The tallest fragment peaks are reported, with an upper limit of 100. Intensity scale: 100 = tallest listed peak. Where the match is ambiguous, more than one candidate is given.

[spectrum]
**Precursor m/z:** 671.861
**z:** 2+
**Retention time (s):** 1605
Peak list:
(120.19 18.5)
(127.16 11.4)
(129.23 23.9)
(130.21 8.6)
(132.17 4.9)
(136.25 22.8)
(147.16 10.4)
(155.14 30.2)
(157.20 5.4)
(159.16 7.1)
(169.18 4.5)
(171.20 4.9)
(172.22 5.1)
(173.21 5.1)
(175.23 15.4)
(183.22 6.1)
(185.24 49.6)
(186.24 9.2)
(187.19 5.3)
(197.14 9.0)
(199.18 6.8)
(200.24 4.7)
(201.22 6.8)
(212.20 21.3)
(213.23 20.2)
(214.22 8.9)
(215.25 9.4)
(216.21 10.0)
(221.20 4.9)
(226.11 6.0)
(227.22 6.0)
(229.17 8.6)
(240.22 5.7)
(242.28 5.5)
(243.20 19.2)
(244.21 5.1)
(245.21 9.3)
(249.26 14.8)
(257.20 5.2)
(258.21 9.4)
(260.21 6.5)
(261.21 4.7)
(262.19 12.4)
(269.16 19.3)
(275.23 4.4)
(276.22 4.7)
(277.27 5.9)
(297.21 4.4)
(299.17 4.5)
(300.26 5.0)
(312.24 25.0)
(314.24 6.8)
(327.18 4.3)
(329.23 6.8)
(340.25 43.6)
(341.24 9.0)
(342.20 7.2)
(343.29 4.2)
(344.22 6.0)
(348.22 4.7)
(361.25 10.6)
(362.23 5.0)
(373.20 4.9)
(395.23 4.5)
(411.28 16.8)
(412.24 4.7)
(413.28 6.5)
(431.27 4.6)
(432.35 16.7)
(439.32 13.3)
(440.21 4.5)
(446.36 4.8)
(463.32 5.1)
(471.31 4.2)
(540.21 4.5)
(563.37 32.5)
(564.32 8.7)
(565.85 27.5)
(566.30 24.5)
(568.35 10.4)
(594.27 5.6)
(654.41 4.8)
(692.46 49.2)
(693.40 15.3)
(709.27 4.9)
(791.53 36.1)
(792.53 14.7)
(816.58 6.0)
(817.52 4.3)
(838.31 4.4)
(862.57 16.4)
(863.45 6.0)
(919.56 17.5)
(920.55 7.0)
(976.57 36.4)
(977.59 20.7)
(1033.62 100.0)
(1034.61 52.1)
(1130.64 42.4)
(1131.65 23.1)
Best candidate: LVPGGGAVEMAVSR
Confidence in the match: very strong, 99%
Molecular formula: C57H99N17O18S | Monoisotopic mass: 1341.7075 Da | Protein match: T-complex protein 1 subunit gamma (409296, A0A7M7R5A6) | Taxon: Apis mellifera | Measured neutral mass: 1341.707 Da | Order not shown by the fragments: L1-V2
Assigned peaks: 1033.62 [y11], 1034.61 [y11 13C], 185.24 [a2], 692.46 [y6], 1130.64 [y12], 976.57 [y10], 791.53 [y7], 563.37 [y5], 565.85 [y12²⁺], 1131.65 [y12 13C], 977.59 [y10 13C], 213.23 [b2], 919.56 [y9], 432.35 [y4], 862.57 [y8], 175.23 [y1], 693.40 [y6 13C], 792.53 [y7 13C], 262.19 [y2], 361.25 [y3], 245.21 [y2-NH3], 564.32 [y5 13C], 920.55 [y9 13C], 344.22 [y3-NH3], 863.45 [y8 13C], 157.20 [y1-H2O], 463.32 [b6-H2O]

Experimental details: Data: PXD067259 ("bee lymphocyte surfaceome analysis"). Organism of origin: Apis mellifera. The peptides come from proteins digested with trypsin. The peptide ions were fragmented by HCD; the mass spectrometer was Orbitrap Exploris 240. Fragments were measured at unit resolution, so match them within 0.5 m/z.